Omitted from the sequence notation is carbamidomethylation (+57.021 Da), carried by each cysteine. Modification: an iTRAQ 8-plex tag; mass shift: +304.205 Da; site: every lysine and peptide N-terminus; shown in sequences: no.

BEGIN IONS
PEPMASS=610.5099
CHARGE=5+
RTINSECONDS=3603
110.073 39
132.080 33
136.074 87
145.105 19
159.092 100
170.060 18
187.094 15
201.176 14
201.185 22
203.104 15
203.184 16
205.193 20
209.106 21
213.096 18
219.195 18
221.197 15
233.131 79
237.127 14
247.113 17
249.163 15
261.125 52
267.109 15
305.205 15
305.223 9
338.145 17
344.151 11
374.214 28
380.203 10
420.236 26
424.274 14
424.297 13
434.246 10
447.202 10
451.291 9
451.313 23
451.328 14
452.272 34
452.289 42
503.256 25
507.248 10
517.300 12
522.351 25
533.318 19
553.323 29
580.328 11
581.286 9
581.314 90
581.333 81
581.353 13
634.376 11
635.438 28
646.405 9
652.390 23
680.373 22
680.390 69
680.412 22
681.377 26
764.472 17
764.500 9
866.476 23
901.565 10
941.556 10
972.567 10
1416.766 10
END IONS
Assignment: FEVWPYLETYTEDVAHELAK (very strong, 99%)
Error: -20.0 ppm; Share of listed intensity explained: 41%; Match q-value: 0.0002; Neutral mass: 3047.513 Da; Stretches of unproven order: P5-Y10, T11-V14, A15-H16
Assigned peaks: 110.073 [H immonium] | 136.074 [Y immonium] | 159.092 [W immonium] | 338.145 [internal AHE] | 447.202 [internal WPY] | 451.313 [y(1)] | 452.289 [b(1)] | 522.351 [y(2)] | 553.323 [a(2)] | 581.314 [b(2)] | 635.438 [y(3)] | 652.390 [a(3)] | 680.390 [b(3)] | 764.472 [y(4)] | 866.476 [b(4)] | 972.567 [y(6)] | 1416.766 [y(10)]

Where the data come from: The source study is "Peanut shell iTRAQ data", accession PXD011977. Sample origin: Arachis hypogaea. The sample: run type: fraction series; material: shell; extract: high-pH reversed-phase peptide fraction; itraq channels: mixed treatment conditions. Enzymatic digestion was performed using trypsin. Instrument used: TripleTOF 5600.